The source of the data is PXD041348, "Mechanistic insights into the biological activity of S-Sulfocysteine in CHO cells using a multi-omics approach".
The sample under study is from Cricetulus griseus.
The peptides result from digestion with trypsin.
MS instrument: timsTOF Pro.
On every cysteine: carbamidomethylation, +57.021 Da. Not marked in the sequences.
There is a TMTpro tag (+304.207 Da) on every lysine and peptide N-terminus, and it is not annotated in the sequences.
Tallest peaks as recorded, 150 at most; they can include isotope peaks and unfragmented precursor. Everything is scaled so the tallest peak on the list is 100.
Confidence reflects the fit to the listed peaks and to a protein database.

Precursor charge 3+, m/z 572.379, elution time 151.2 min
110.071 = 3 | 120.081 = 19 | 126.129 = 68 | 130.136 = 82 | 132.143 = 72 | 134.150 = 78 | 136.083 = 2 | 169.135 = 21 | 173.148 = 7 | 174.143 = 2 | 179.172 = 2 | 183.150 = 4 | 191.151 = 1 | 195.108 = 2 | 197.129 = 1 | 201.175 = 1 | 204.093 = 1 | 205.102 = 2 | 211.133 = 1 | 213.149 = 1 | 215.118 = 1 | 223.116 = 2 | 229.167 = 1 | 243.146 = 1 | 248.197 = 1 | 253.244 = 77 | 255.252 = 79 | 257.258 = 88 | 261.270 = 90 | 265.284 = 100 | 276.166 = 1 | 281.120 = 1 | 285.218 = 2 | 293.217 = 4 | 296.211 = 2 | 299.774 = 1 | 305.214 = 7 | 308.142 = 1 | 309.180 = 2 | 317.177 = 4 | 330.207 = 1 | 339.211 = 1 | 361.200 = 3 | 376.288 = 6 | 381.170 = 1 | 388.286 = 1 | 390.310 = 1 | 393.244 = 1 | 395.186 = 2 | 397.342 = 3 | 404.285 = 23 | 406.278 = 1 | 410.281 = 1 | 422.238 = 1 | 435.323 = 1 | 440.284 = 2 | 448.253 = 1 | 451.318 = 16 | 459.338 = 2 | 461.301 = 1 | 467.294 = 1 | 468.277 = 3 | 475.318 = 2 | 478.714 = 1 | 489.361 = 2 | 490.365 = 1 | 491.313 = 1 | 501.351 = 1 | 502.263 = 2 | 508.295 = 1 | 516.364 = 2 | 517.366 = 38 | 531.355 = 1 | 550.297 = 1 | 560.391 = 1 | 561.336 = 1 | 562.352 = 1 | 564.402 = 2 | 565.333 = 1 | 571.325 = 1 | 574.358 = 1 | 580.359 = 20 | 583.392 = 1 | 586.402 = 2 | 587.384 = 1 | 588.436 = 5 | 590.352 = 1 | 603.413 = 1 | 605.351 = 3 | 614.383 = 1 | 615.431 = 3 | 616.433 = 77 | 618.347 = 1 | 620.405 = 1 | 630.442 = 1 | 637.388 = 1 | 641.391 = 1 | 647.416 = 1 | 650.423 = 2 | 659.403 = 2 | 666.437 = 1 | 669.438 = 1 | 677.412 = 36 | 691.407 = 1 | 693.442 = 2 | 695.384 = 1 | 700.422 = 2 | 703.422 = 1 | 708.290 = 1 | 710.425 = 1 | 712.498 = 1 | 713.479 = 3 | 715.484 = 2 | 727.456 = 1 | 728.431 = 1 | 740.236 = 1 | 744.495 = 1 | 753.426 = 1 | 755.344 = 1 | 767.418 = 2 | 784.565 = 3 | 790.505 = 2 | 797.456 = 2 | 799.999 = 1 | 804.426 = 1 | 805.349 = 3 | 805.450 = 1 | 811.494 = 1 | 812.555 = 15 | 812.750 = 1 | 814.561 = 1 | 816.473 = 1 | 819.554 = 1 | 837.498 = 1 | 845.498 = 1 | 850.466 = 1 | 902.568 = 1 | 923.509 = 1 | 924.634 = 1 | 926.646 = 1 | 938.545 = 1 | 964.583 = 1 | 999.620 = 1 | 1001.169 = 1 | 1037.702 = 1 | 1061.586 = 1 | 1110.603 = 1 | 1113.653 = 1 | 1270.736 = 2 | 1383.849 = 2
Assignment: VLVPVLLPEK, probability 99%
Chemical formula: C70[13C]14H145N13[15N]4O19
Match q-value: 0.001
Peak annotations:
m/z 126.129: reporter
m/z 130.136: reporter
m/z 132.143: reporter
m/z 134.150: reporter
m/z 305.214: tag ion
m/z 330.207: y3-H2O++
m/z 339.211: y3++
m/z 376.288: a1
m/z 404.285: b1
m/z 451.318: y1
m/z 517.366: b2
m/z 562.352: y2-H2O
m/z 580.359: y2
m/z 588.436: a3
m/z 616.433: b3
m/z 647.416: y9-H2O++
m/z 659.403: y3-H2O
m/z 677.412: y3
m/z 713.479: b4
m/z 790.505: y4
m/z 812.555: b5